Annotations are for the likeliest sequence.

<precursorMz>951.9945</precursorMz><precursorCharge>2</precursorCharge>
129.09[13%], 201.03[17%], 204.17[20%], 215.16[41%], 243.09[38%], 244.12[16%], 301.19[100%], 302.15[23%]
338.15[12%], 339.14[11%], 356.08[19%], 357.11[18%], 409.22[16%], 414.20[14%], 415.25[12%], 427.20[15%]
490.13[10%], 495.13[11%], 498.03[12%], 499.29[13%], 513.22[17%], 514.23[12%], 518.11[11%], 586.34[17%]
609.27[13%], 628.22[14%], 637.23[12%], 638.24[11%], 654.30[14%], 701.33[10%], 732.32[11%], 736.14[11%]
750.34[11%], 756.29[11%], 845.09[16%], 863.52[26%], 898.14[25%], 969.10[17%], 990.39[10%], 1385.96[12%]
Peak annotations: 129.09 y1-H2O; 204.17 y2; 215.16 a2; 243.09 b2; 301.19 y3; 338.15 b3-H2O; 356.08 b3; 409.22 b4-H2O; 414.20 y4; 427.20 b4; 609.27 b6-NH3; 654.30 y6-NH3
Peptide candidates: {"ELIAQANLESYQEIPGK": "highly likely"}
Error: +0.5 ppm
Intensity explained: 44%
Backbone bonds with an ion: 6 of 16
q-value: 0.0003

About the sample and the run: Derived from Trichodesmium erythraeum IMS101. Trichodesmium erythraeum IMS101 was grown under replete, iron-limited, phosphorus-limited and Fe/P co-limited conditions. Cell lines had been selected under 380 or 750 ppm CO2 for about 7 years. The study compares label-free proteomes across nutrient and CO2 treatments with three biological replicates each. Proteins extracted, embedded in polyacrylamide tube gel, reduced, alkylated, trypsin digested, peptides extracted; label-free LC-MS/MS on Orbitrap Fusion. Conditions of this sample: strain: IMS101. Proteolysis: trypsin. Measurements were performed with Orbitrap Fusion as the instrument. Expect fragment mass errors of up to 0.5 m/z.